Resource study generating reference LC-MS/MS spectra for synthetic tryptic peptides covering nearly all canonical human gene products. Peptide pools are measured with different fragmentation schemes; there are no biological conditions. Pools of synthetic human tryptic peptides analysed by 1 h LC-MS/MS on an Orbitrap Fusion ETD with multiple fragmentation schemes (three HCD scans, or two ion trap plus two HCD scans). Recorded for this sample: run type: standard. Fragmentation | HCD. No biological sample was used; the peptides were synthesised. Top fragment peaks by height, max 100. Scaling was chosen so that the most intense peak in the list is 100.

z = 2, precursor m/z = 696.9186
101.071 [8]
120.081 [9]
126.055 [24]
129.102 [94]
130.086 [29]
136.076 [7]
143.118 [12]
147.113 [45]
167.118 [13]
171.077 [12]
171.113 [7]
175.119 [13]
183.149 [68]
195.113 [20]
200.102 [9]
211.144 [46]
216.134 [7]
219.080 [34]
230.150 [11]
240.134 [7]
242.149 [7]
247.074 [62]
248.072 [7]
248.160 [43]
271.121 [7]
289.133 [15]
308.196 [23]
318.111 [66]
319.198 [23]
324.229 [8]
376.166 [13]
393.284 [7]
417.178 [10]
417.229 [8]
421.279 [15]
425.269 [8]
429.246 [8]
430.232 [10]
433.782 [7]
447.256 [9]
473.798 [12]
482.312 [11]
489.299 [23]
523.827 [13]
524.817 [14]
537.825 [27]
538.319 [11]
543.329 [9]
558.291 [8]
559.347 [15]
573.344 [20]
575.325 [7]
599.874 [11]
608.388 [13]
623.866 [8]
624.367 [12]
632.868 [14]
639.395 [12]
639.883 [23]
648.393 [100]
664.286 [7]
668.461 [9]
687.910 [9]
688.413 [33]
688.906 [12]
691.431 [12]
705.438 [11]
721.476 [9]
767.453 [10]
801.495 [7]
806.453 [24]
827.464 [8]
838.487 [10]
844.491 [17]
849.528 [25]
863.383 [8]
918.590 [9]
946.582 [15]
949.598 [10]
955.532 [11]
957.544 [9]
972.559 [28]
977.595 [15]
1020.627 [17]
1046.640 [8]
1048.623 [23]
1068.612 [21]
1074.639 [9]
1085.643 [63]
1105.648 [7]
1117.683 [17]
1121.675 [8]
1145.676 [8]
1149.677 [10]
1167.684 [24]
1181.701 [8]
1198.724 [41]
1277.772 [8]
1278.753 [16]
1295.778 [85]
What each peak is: 147.11 [y(1) +K], 248.16 [y(2) +T], 319.20 [y(3) +A], 447.26 [y(4) +Q], 844.49 [y(7) +RLQ], 972.56 [y(8) +Q], 1085.64 [y(9) +L], 543.33 [y(9)++], 1198.72 [y(10) +I], 599.87 [y(10)++], 1295.78 [y(11) +P], 648.39 [y(11)++], 195.11 [b(2) +PP], 308.20 [b(3) +I], 421.28 [b(4) +L], 705.44 [b(6) +QR], 946.58 [b(8) +LQ], 473.80 [b(8)++], 1074.64 [b(9) +Q], 537.83 [b(9)++], 1145.68 [b(10) +A], 573.34 [b(10)++], 623.87 [b(11)++ +T], 129.10 [y(1)-H2O], 130.09 [y(1)-NH3], 230.15 [y(2)-H2O], 429.25 [y(4)-H2O], 430.23 [y(4)-NH3], 558.29 [y(5)-NH3], 827.46 [y(7)-NH3], 955.53 [y(8)-NH3], 1068.61 [y(9)-NH3], 1181.70 [y(10)-NH3], 1277.77 [y(11)-H2O], 1278.75 [y(11)-NH3], 639.40 [y(11)-H2O++], 639.88 [y(11)-NH3++], 801.50 [b(7)-NH3], 167.12 [a(2)], 393.28 [a(4)], 918.59 [a(8)], 1046.64 [a(9)], 1117.68 [a(10)], 687.91 [precursor-H2O++], 688.41 [precursor-NH3++], 183.15 [internal PI-CO], 200.10 [internal QA], 211.14 [internal PI], 242.15 [internal LQ], 324.23 [internal PIL], 608.39 [internal PILQR], 721.48 [internal PILQRL], 101.07 [imm(Q)]
ID: PPILQRLQQATK (99%)
PTMs: none
Molecular formula: C62H109N19O17
Monoisotopic mass: 1391.8249 Da
Residues the ladder does not order: L7-Q8